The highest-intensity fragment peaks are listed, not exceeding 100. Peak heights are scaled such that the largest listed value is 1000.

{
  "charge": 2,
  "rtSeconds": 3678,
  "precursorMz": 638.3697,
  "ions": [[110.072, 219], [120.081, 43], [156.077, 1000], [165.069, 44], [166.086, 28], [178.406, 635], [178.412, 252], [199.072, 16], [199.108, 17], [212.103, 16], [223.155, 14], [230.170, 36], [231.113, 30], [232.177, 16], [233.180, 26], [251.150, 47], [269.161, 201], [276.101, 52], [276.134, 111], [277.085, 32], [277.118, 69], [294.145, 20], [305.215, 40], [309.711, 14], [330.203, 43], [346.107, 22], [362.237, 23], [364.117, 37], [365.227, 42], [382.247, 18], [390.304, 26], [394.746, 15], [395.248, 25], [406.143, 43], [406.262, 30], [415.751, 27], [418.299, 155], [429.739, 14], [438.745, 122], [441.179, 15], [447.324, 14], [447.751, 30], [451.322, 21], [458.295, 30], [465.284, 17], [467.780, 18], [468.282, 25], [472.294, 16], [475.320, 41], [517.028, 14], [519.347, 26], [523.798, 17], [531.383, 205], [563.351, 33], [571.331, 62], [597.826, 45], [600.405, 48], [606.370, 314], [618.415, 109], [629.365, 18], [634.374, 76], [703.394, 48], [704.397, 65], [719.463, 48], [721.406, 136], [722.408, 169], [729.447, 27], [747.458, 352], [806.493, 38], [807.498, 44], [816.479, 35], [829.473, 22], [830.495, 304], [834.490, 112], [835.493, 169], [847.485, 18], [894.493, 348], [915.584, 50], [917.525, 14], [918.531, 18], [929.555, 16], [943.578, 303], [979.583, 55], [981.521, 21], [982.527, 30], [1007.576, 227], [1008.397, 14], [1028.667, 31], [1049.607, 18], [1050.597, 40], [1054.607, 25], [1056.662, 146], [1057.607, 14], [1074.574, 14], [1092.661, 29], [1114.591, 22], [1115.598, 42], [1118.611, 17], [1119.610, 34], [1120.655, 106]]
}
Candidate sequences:
1. [+304.2071]-LLSEM[+15.9949]LLH (0.99)
Matched intensity: 55% | Cleavages seen: 7 of 7 | Source protein: ADP-ribosylation factor-binding protein GGA3 (GGA3, Q9NZ52) | Location: 227-234 | Organism: Homo sapiens | Specificity: one end was not made by the enzyme | Residues whose order the peaks leave open: none
Peak assignments: y1 = 156.08, y2 = 269.16, y3 = 382.25, b1 = 418.30, b2 = 531.38, b3 = 618.42, b4 = 747.46, b5 = 894.49, b6 = 1007.58, b7 = 1120.66, y2-H2O = 251.15, y4-CH4SO = 465.28, b3-H2O = 600.41, b4-H2O = 729.45, b5-CH4SO = 830.50, b6-CH4SO = 943.58, b7-CH4SO = 1056.66, a1 = 390.30, a4 = 719.46, a6 = 979.58, a7 = 1092.66, parent-CH4SO++ = 606.37, parent-H2O++ = 629.37, int SEM[+15.9949]-H2O = 346.11, int SEM[+15.9949] = 364.12, H immonium = 110.07, whole tag = 305.22

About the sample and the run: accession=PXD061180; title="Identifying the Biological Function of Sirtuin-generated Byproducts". The biological source of the sample is Homo sapiens. Recorded for this sample: strain: HCT116; material: cell lysate; extract: soluble fraction after 48-58 °C heat gradient; multiplexed treatments: water control, O-acetyl-ADP-ribose, ADP-ribose, nicotinamide, NAD, AMP (1 mM each). Proteolytic enzyme: trypsin. Data were collected with HCD fragmentation on Orbitrap Fusion Lumos.